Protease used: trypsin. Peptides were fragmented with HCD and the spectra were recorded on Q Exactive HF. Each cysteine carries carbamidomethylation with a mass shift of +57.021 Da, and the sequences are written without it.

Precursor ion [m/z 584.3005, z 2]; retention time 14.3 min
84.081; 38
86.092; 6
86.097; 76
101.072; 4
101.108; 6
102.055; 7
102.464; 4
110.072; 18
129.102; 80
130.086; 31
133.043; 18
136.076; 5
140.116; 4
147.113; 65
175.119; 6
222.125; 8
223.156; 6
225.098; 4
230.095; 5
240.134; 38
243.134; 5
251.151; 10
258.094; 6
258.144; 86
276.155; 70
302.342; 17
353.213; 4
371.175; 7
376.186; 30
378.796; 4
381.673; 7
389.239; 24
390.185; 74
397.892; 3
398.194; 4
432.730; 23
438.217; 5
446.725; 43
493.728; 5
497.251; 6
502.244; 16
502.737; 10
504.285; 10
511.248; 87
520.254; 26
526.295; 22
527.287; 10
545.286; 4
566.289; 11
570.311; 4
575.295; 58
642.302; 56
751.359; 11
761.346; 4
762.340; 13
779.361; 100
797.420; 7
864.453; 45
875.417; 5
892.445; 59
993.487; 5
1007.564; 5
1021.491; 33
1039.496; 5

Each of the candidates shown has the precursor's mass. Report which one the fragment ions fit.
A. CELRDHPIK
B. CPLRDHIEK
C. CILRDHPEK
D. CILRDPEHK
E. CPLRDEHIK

B, which is CPLRDHIEK.

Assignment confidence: secure, 99%
Assigned peaks:
84.081 imm(K-NH3)
86.097 imm(L/I)
101.108 imm(K)
102.055 imm(E)
110.072 imm(H)
129.102 y1-H2O
130.086 y1-NH3
133.043 a1
147.113 y1
223.156 int HI-CO
230.095 a2
243.134 int IE
251.151 int HI
258.144 y2-H2O
276.155 y2
371.175 b3
381.673 b6-NH3(2+)
389.239 y3
390.185 b6(2+)
438.217 b7-NH3(2+)
446.725 b7(2+)
502.244 b8-H2O(2+)
502.737 b8-NH3(2+)
504.285 y8(2+)
511.248 b8(2+)
526.295 y4
575.295 prec-H2O(2+)
642.302 b5
761.346 b6-H2O
762.340 b6-NH3
779.361 b6
797.420 y6
864.453 a7
875.417 b7-NH3
892.445 b7
993.487 a8
1007.564 y8
1021.491 b8